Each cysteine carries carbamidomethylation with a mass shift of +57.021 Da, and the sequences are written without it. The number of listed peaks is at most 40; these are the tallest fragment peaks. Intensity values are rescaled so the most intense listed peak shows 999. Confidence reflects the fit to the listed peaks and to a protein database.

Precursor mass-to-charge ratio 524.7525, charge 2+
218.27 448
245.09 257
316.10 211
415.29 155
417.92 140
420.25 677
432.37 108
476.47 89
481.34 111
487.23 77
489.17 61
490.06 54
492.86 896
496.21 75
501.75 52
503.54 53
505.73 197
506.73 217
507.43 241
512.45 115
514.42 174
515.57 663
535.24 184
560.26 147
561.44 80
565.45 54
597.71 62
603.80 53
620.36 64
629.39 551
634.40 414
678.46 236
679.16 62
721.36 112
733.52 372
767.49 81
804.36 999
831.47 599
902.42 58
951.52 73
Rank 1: PM[Oxidation]AVVDSDAK
Chance of being right: 98%
Competing matches: n/a
Mods: oxidation on M2; Elemental formula: C43H73N11O17S; Precursor error: -0.2 ppm; Bond coverage: 8 of 9; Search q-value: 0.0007
Marked peaks:
218.27 448 y(2)
245.09 257 b(2)
316.10 211 b(3)
415.29 155 b(4)
417.92 140 ?
420.25 677 y(4)
432.37 108 ?
476.47 89 y(9)++
481.34 111 ?
487.23 77 ?
489.17 61 ?
490.06 54 ?
492.86 896 ?
496.21 75 b(5)-H2O
501.75 52 ?
503.54 53 ?
505.73 197 ?
506.73 217 ?
507.43 241 ?
512.45 115 ?
514.42 174 b(5)
515.57 663 precursor-H2O++
535.24 184 y(5)
560.26 147 ?
561.44 80 ?
565.45 54 ?
597.71 62 ?
603.80 53 ?
620.36 64 ?
629.39 551 b(6)
634.40 414 y(6)
678.46 236 ?
679.16 62 ?
721.36 112 ?
733.52 372 y(7)
767.49 81 ?
804.36 999 y(8)
831.47 599 b(8)
902.42 58 b(9)
951.52 73 y(9)

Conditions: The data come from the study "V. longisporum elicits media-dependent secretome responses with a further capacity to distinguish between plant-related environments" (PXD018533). Taxonomy: Verticillium longisporum. The sample: strain: Vl43; material: culture supernatant (exoproteome); medium: simulated xylem medium; time: 4 days in test medium after 4 days pre-culture. The proteins underwent trypsin digestion. Spectra were acquired by CID fragmentation; the instrument was LTQ Orbitrap Velos. Fragments were measured at unit resolution, so match them within 0.5 m/z.